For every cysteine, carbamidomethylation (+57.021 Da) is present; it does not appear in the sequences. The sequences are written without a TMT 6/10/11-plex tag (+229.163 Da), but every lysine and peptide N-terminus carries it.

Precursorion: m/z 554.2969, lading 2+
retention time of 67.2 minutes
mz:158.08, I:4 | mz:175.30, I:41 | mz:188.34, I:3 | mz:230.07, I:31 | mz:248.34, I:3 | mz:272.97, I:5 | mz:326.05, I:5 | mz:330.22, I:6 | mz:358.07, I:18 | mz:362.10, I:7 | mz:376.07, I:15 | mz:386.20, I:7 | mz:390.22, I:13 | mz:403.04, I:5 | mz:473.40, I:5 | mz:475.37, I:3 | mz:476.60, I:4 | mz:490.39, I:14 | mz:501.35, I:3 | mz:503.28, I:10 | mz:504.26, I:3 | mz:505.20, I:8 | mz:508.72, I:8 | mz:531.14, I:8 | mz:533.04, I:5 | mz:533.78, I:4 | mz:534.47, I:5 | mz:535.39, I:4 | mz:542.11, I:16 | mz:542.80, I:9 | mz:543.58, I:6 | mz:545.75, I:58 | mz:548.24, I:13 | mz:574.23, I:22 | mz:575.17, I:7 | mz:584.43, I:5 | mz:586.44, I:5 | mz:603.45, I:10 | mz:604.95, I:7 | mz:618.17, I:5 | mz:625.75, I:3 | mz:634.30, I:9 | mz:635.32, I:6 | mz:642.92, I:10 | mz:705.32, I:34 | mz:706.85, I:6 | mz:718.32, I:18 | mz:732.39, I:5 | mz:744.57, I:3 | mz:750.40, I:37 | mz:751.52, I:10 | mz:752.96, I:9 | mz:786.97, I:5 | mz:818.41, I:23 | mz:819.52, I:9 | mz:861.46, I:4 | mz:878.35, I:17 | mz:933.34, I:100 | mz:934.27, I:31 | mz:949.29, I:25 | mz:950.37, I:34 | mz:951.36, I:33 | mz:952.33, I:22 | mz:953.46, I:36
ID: CLAMIDR (very strong)
Modifications: only the fixed ones; Elemental formula: C43[13C]4H83N12[15N]O13S2; Protein: Elongator complex protein 2 (Elp2, Q91WG4); Observed mass: 1106.579 Da
Fragment annotation: 158.08 (y1-NH3+), 362.10 (a1+), 386.20 (y3-NH3+), 390.22 (b1+), 475.37 (a2+), 503.28 (b2+), 504.26 (b2+ M+1), 574.23 (b3+), 575.17 (b3+ M+1), 705.32 (b4+), 718.32 (y6+), 818.41 (b5+), 819.52 (b5+ M+1), 933.34 (b6+), 934.27 (b6+ M+1)

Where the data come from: Species in the dataset: Homo sapiens and Mus musculus. Experimental condition: material: hippocampus; tmt channels: Ubqln2 knockout and wild type littermates mixed; method: TMT10-plex SPS-MS3, Orbitrap Fusion; fraction: 7. Proteolysis was carried out with trypsin. For these spectra the fragmentation method was CID. Expect fragment mass errors of up to 0.5 m/z.